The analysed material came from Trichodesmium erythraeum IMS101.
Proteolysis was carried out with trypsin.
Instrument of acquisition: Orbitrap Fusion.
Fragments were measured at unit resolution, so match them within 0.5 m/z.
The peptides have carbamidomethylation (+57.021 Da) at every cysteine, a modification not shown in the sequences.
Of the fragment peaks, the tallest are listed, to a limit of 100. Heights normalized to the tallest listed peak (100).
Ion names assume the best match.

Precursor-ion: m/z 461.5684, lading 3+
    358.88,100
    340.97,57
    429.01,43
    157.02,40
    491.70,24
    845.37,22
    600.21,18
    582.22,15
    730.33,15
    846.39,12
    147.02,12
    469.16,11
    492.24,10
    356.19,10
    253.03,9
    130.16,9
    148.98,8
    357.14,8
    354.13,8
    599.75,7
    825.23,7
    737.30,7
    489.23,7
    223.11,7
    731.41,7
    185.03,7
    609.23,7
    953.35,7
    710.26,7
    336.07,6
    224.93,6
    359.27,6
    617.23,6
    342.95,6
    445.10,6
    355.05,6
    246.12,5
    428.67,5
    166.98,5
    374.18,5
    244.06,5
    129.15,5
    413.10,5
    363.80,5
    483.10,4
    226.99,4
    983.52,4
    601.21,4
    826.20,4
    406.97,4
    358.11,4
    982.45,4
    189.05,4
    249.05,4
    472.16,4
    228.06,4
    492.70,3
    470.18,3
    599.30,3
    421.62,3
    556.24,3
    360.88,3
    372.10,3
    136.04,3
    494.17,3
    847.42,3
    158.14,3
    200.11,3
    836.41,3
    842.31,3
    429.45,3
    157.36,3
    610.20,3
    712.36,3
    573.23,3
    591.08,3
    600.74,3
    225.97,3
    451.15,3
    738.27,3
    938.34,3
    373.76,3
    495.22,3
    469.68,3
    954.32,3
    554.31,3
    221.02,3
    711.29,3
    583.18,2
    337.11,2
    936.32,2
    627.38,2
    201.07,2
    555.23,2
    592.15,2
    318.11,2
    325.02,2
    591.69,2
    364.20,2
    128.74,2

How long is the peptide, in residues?
Residue count: 12.

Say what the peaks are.
147.02 [y1 +K], 246.12 [y2 +V], 374.18 [y3 +Q], 489.23 [y4 +D], 617.23 [y5 +Q], 730.33 [y6 +L], 845.37 [y7 +D], 982.45 [y8 +H], 491.70 [y8++], 185.03 [b2 +AL], 130.16 [y1-NH3], 356.19 [y3-H2O], 157.02 [a2], 600.21 [y5-NH3 or y10++], 731.41 [y6 iso1], 846.39 [y7 iso1]

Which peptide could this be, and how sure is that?
ALSEHDLQDQVK
Est. probability: 0.99